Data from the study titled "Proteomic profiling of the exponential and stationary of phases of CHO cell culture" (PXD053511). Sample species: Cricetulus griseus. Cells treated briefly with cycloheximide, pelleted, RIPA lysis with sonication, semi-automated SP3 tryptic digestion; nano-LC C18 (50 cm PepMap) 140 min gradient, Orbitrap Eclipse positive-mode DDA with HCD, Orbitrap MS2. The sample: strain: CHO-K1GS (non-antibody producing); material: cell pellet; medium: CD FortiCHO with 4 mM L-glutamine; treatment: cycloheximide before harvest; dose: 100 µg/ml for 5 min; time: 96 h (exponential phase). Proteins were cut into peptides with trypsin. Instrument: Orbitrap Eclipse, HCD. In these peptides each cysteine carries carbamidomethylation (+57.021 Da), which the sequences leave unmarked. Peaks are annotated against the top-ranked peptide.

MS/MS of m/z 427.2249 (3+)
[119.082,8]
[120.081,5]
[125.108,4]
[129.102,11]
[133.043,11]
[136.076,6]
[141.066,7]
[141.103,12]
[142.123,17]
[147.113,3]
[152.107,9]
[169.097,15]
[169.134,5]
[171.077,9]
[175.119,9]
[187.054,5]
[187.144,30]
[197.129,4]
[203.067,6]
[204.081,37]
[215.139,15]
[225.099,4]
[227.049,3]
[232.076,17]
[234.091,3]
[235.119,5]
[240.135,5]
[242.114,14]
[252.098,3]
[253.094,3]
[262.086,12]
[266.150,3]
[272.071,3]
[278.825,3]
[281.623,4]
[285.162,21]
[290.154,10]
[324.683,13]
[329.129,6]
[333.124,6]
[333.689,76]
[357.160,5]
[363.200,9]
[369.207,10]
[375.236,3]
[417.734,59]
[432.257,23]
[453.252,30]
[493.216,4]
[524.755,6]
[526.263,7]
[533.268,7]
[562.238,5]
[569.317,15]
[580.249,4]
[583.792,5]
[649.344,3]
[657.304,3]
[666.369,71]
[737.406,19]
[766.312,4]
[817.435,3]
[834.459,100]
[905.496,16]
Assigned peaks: 175.119 is y1; 375.236 is y3; 432.257 is y4; 569.317 is y5; 285.162 is y5²⁺; 666.369 is y6; 333.689 is y6²⁺; 737.406 is y7; 369.207 is y7²⁺; 834.459 is y8; 417.734 is y8²⁺; 905.496 is y9; 453.252 is y9²⁺; 533.268 is y10²⁺; 583.792 is y11²⁺; 215.139 is b2; 649.344 is y6-NH3; 324.683 is y6-H2O²⁺; 817.435 is y8-NH3; 524.755 is y10-NH3²⁺; 197.129 is b2-H2O; 357.160 is b3-H2O; 187.144 is a2; 141.103 is AP-CO internal; 169.097 is AP internal; 204.081 is CA-CO internal; 232.076 is CA internal; 234.091 is TC-CO internal; 235.119 is PH internal; 240.135 is APA internal; 262.086 is TC internal; 266.150 is PAP internal; 329.129 is CAP internal; 333.124 is TCA internal; 133.043 is immonium C(cam)
Potential peptides:
  LTCAPAPHGSLR, probability 99%
PTMs: only the fixed ones | Chemical formula: C54H90N18O16S | Calculated monoisotopic mass: 1278.6503 Da | Bonds covered: 10 of 11 | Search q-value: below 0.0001 | Neutral mass: 1278.653 Da